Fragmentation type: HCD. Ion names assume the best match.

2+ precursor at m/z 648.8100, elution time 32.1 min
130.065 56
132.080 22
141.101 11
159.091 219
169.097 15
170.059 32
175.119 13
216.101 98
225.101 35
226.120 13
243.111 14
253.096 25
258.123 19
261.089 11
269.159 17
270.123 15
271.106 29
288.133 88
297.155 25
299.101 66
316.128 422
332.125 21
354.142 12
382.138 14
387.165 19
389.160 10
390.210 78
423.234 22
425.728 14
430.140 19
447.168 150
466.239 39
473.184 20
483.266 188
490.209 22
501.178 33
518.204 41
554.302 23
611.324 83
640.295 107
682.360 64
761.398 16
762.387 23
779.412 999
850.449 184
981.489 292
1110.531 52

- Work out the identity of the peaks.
  175.119  y1 +R
483.266  y5
554.302  y6 +A
611.324  y7 +G
682.360  y8 +A
779.412  y9 +P
390.210  y9^2
850.449  y10 +A
425.728  y10^2
981.489  y11 +M
1110.531  y12 +E
316.128  b2 +WE
447.168  b3 +M
518.204  b4 +A
466.239  y5-17
762.387  y9-17
288.133  a2
490.209  a4
640.295  p-17^2
141.101  AP-28 internal
169.097  AP internal
226.120  PAG internal
261.089  EM internal
297.155  APAG internal
332.125  EMA internal
159.091  immonium W

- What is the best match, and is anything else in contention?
  #1 WEMAPAGAPGPGR	99%

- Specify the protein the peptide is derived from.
  Immunoglobulin superfamily member 8 (IGSF8, Q969P0), residues 345 to 357.